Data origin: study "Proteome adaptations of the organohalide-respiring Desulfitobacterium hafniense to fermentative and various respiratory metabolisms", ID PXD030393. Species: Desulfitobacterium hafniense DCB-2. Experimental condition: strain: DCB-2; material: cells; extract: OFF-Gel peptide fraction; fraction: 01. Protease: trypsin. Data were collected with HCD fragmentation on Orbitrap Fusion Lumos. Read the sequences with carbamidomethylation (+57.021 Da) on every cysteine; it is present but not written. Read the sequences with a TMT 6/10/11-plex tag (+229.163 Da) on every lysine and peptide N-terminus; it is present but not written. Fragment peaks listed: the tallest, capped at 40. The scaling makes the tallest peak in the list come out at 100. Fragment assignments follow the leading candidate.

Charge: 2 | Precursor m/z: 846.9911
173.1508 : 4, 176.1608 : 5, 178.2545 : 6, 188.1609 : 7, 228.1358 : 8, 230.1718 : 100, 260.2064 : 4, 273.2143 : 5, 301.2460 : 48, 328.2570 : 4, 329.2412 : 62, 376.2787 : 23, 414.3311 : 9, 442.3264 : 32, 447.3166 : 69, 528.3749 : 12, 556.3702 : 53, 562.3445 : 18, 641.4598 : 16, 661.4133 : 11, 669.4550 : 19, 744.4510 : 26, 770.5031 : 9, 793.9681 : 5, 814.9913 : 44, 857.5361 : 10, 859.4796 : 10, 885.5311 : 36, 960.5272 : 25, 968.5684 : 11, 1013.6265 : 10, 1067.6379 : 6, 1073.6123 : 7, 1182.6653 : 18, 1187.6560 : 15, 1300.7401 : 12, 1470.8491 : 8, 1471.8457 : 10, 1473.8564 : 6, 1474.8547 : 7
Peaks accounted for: y1+ +K (376.28), y2+ +A (447.32), y3+ +D (562.34), y4+ +V (661.41), b1+ +V (329.24), b2+ +I (442.33), b3+ +N (556.37), b4+ +I (669.46), b5+ +T (770.50), b6+ +D (885.53), y5-CH4SO+ (744.45), y6-CH4SO+ (859.48), y7-CH4SO+ (960.53), y8-CH4SO+ (1073.61), y9-CH4SO+ (1187.66), y10-CH4SO+ (1300.74), b7-CH4SO+ (968.57), b8-CH4SO+ (1067.64), b9-CH4SO+ (1182.67), a1+ (301.25), a2+ (414.33), a3+ (528.37), a4+ (641.46), a6+ (857.54), prec-CH4SO++ (814.99), internal-IN (228.14), tag ion (230.17)
Assignment: VINITDM[+15.9949]VDAK (confidence 0.99)
Modifications: oxidation on M7
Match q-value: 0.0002
Neutral mass: 1691.968 Da